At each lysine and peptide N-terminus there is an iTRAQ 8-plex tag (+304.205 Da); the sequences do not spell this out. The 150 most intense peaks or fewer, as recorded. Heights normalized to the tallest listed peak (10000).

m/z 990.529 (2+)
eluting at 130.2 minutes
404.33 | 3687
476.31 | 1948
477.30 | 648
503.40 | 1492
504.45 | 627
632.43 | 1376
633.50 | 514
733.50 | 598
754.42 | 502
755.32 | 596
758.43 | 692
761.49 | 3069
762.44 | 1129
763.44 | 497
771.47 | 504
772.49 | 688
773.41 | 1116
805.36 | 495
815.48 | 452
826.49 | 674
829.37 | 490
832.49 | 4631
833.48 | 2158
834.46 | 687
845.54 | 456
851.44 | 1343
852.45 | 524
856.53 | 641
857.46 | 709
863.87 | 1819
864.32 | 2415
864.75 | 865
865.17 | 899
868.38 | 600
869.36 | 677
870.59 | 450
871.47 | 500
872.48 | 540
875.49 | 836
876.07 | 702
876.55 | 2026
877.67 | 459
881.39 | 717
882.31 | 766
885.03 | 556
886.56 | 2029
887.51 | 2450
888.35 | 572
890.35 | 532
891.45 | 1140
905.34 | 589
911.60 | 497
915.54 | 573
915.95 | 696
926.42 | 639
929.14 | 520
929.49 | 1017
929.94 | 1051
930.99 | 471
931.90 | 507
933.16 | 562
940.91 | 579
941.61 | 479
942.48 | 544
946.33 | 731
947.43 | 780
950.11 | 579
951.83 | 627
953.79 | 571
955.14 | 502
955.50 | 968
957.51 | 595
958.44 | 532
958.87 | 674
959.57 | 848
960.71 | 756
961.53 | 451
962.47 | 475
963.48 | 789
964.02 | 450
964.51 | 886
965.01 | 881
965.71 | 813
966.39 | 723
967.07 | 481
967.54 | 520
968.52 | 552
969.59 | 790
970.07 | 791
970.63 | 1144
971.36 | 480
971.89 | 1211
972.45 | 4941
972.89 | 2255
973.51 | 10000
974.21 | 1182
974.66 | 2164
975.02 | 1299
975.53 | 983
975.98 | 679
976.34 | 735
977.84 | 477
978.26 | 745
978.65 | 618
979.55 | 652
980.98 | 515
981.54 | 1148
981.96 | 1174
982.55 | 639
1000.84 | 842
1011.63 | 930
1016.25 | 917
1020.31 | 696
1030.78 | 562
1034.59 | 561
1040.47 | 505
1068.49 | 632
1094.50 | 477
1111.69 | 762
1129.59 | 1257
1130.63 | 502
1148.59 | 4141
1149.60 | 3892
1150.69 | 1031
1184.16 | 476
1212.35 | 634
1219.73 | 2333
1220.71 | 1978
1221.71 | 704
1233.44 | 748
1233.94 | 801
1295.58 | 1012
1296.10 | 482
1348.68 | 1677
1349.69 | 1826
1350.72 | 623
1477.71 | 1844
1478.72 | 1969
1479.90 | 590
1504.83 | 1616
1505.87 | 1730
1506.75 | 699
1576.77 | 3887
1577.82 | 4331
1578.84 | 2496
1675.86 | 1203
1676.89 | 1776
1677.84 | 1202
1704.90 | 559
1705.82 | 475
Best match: VVEEAPSIFLDAETR
Estimated probability: 0.99
PTMs: only the fixed ones; Formula: C81[13C]7H142N21[15N]O29; Monoisotopic mass: 1979.0518 Da; Intensity explained: 33%; Bonds covered: 10 of 14; Protein: Propionyl-CoA carboxylase alpha chain, mitochondrial (PCCA, P05165); Species: Homo sapiens
Matched peaks:
mz,ion
476.31,y4
851.44,y7 +FLD
964.51,y8 +I
1148.59,y10 +PS
1219.73,y11 +A
1348.68,y12 +E
1477.71,y13 +E
1576.77,y14 +V
404.33,b1 +V
503.40,b2 +V
632.43,b3 +E
761.49,b4 +E
832.49,b5 +A
929.49,b6 +P
1129.59,b8 +SI
1504.83,b11 +FLD
1704.90,b13 +AE
1034.59,y9-NH3
911.60,b6-H2O
1111.69,b8-H2O
733.50,a4
1676.89,a13
981.54,prec-H2O++
477.30,y4 13C
504.45,b2 13C
633.50,b3 13C
762.44,b4 13C
852.45,y7 13C
1220.71,y11 13C
1478.72,y13 13C
1505.87,b11 13C
1577.82,y14 13C
1705.82,b13 13C

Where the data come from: The sample material stems from Homo sapiens. Conditions of this sample: material: brain frontal lobe extract; clinical group: non-dementia postmortem; extract: streptavidin affinity capture eluate with biotinylated somatostatin peptide baits; mixed baits: SST28, SST14, SST14Δ7–10 control. The digesting enzyme was trypsin. MS/MS on Orbitrap Fusion ETD, fragmentation by CID. The fragment scans are low resolution (about ±0.5 m/z).